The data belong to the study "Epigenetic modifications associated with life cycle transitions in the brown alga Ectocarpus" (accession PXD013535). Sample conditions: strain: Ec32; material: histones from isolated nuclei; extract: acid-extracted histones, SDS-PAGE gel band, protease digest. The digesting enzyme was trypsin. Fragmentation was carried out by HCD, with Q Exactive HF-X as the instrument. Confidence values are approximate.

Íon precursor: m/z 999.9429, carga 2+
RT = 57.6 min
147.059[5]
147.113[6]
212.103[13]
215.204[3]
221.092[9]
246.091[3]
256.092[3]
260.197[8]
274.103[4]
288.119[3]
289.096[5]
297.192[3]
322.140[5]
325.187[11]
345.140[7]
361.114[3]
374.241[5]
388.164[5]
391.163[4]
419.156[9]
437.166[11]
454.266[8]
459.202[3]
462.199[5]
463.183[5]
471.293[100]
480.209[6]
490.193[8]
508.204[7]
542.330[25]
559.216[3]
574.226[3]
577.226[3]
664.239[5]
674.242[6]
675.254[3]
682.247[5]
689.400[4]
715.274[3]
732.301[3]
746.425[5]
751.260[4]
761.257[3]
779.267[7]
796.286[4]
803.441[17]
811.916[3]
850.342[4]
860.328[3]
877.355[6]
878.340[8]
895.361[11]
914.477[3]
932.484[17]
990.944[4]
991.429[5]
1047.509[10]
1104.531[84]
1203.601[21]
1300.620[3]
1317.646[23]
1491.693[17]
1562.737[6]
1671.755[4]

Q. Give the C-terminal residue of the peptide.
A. Lysine, K.

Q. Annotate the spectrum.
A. y1 147.113; internal-PN 212.103; b2 221.092; internal-AC(pam) 246.091; internal-GTD-H2O 256.092; y2 260.197; internal-GTD 274.103; internal-TDA 288.119; internal-C(pam)N 289.096; b3 322.140; internal-PNI 325.187; internal-GTDA 345.140; y3 374.241; internal-C(pam)NV 388.164; internal-EGGF 391.163; b4-H2O 419.156; b4 437.166; y4-NH3 454.266; internal-AC(pam)NV 459.202; y4 471.293; a5 480.209; b5-H2O 490.193; b5 508.204; y5 542.330; b6-H2O 664.239; b6 682.247; y6 689.400; y7 746.425; b7-NH3 779.267; b7 796.286; y8 803.441; b8-H2O 877.355; b8-NH3 878.340; b8 895.361; y9-H2O 914.477; y9 932.484; precursor-H2O(2+) 990.944; precursor-NH3(2+) 991.429; y10 1047.509; y11 1104.531; y12 1203.601; y13-NH3 1300.620; y13 1317.646; y14 1491.693; y15 1562.737

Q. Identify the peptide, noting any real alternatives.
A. YGTDAC(pam)NVGDEGGFAPNIK
Estimated probability: 90%

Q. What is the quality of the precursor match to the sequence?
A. Referenced to the computed m/z of 999.9467, the error is -3.8 ppm.

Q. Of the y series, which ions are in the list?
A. y1, y2, y3, y4, y5, y6, y7, y8, y9, y10, y11, y12, y13, y14 and y15.

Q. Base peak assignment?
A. The peak at m/z 471.293 is y4: the last 4 residues (PNIK), charge 1+.

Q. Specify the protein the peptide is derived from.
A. phosphopyruvate hydratase (Esi_0100_0065, D8LCB2), residues 240 to 258.